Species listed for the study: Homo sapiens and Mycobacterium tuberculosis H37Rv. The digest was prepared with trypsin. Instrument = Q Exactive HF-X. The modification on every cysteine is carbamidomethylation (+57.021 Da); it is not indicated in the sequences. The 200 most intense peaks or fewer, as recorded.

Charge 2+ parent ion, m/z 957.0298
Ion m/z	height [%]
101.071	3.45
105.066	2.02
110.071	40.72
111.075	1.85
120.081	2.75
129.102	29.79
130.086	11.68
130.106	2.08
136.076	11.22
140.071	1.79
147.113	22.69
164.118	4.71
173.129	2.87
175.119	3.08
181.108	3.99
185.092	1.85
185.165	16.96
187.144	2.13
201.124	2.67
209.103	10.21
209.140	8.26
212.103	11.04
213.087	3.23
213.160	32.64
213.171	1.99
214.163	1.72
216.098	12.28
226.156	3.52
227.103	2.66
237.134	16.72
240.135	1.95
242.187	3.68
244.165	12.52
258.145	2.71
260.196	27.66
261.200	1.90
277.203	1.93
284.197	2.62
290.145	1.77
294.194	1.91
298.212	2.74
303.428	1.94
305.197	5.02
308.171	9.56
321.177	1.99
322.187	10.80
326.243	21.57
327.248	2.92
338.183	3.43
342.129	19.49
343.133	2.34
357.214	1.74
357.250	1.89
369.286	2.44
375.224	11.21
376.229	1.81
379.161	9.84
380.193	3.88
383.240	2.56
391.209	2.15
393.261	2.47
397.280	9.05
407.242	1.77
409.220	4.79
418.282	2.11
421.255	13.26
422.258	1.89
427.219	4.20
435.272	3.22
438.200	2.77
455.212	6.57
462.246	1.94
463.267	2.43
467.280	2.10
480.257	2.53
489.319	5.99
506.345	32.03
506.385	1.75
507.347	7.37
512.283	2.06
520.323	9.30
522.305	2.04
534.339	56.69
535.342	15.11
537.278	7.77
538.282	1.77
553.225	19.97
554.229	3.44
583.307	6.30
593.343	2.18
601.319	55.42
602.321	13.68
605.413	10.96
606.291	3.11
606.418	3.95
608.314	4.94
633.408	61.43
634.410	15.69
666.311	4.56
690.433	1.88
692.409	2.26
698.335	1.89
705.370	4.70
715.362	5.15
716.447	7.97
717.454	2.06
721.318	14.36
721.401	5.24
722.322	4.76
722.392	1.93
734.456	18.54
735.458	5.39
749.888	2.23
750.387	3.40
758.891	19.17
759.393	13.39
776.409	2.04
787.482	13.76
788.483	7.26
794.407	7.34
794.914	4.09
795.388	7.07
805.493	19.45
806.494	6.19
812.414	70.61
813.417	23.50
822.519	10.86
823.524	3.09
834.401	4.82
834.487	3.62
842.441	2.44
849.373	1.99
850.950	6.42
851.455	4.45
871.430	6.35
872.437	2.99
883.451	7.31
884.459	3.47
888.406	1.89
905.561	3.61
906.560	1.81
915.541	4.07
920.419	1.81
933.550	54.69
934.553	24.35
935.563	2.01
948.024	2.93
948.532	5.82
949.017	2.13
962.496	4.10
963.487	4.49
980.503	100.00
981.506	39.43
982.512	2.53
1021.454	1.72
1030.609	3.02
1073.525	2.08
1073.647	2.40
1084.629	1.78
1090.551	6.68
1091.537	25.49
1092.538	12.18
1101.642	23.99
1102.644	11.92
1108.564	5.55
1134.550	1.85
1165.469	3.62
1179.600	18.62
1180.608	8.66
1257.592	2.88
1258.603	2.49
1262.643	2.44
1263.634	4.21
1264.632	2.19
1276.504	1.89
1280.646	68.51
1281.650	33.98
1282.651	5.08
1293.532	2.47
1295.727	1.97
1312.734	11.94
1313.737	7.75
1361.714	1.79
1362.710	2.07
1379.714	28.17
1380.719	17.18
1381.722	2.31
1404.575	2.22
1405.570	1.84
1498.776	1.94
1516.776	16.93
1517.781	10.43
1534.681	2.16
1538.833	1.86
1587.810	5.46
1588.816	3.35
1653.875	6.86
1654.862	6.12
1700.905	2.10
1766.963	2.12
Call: VILAHVTAQPAPNPEDLK
Conf.: firm, 99%
Formula: C86H141N23O26
Monoisotopic mass: 1912.0418 Da
Mass error: +1.7 ppm
Cleavages seen: 15 of 17
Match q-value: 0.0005
Ions assigned: {"101.07": "Q immonium", "110.07": "H immonium", "111.08": "H immonium iso1", "129.10": "y1-H2O", "130.09": "y1-NH3", "130.11": "y1-H2O iso1", "147.11": "y1", "173.13": "internal VT-CO", "181.11": "internal AH-CO", "185.17": "a2", "201.12": "internal VT", "209.10": "internal AH", "209.14": "internal HV-CO", "212.10": "internal PN", "213.16": "b2", "214.16": "b2 iso1", "227.10": "internal PE", "237.13": "internal HV", "242.19": "y2-H2O", "260.20": "y2", "261.20": "y2 iso1", "298.21": "internal ILA", "308.17": "internal AHV", "322.19": "internal LAH", "326.24": "b3", "327.25": "b3 iso1", "338.18": "internal HVT", "342.13": "internal PED", "343.13": "internal PED iso1", "357.21": "y3-H2O", "369.29": "a4", "375.22": "y3", "376.23": "y3 iso1", "380.19": "internal PAPN", "397.28": "b4", "409.22": "internal AHVT", "421.26": "internal LAHV", "422.26": "internal LAHV iso1", "435.27": "internal ILAH", "438.20": "internal PNPE", "455.21": "internal PEDL", "467.28": "b9²⁺", "506.35": "a5", "507.35": "a5 iso1", "534.34": "b5", "535.34": "b5 iso1", "553.23": "internal PNPED", "554.23": "internal PNPED iso1", "583.31": "y5-H2O", "601.32": "y5", "602.32": "y5 iso1", "605.41": "a6", "606.29": "internal PAPNPE", "606.42": "a6 iso1", "633.41": "b6", "634.41": "b6 iso1", "666.31": "internal PNPEDL", "698.34": "y6-NH3", "715.36": "y6", "716.45": "b7-H2O", "717.45": "b7-H2O iso1", "734.46": "b7", "735.46": "b7 iso1", "749.89": "y14-H2O²⁺", "750.39": "y14-H2O²⁺ iso1", "758.89": "y14²⁺", "759.39": "y14²⁺ iso1", "787.48": "b8-H2O", "788.48": "b8-H2O iso1", "794.41": "y15²⁺", "794.91": "y15²⁺ iso1", "795.39": "y7-NH3", "805.49": "b8", "806.49": "b8 iso1", "812.41": "y7", "813.42": "y7 iso1", "842.44": "y16-NH3²⁺", "850.95": "y16²⁺", "851.46": "y16²⁺ iso1", "883.45": "y8", "884.46": "y8 iso1", "905.56": "a9", "906.56": "a9 iso1", "915.54": "b9-H2O", "933.55": "b9", "934.55": "b9 iso1", "935.56": "b9 iso2", "948.02": "precursor-H2O²⁺", "948.53": "precursor-H2O²⁺ iso1", "962.50": "y9-H2O", "980.50": "y9", "981.51": "y9 iso1", "982.51": "y9 iso2", "1030.61": "b10", "1073.65": "a11", "1090.55": "y10-H2O", "1091.54": "y10-NH3", "1092.54": "y10-NH3 iso1", "1101.64": "b11", "1102.64": "b11 iso1", "1108.56": "y10", "1179.60": "y11", "1180.61": "y11 iso1", "1262.64": "y12-H2O", "1280.65": "y12", "1281.65": "y12 iso1", "1282.65": "y12 iso2", "1312.73": "b13", "1313.74": "b13 iso1", "1361.71": "y13-H2O", "1362.71": "y13-H2O iso1", "1379.71": "y13", "1380.72": "y13 iso1", "1381.72": "y13 iso2", "1498.78": "y14-H2O", "1516.78": "y14", "1517.78": "y14 iso1", "1538.83": "b15", "1587.81": "y15", "1588.82": "y15 iso1", "1700.91": "y16"}